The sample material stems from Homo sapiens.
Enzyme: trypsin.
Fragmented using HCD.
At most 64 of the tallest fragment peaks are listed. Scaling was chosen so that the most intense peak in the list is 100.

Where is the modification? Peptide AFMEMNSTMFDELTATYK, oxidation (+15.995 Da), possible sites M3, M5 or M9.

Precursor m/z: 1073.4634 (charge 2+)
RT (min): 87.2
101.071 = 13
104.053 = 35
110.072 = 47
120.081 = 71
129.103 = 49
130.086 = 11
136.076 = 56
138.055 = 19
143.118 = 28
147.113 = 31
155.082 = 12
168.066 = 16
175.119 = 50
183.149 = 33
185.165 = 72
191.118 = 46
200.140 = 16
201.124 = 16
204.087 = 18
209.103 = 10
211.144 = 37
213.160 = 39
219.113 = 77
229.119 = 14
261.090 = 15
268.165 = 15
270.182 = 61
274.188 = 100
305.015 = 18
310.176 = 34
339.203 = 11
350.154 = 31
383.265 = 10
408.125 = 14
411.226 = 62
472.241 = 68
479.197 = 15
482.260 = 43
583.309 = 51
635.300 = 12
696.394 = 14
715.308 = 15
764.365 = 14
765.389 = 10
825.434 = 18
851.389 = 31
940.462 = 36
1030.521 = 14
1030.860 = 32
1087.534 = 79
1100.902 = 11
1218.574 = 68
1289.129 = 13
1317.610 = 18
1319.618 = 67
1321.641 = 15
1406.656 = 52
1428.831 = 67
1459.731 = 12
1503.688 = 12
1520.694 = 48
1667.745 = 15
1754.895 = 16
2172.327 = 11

Assigned site M5: AFMEM[+15.9949]NSTMFDELTATYK. What is seen for b3 at 350.154, b4 at 479.197 and y14 at 1667.745 fits M5 and does not fit M3. The evidence from y10 at 1218.574, y11 at 1319.618 and y12 at 1406.656 fits M5 and not M9.

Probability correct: 99%
Fragment assignments: 104.053 is immonium M | 120.081 is immonium F | 129.103 is y1-H2O | 130.086 is y1-NH3 | 136.076 is immonium Y | 147.113 is y1 | 191.118 is a2 | 219.113 is b2 | 261.090 is internal ME | 310.176 is y2 | 350.154 is b3 | 408.125 is internal MEM[+15.9949] | 411.226 is y3 | 479.197 is b4 | 482.260 is y4 | 583.309 is y5 | 696.394 is y6 | 825.434 is y7 | 940.462 is y8 | 1087.534 is y9 | 1218.574 is y10 | 1319.618 is y11 | 1406.656 is y12 | 1520.694 is y13 | 1667.745 is y14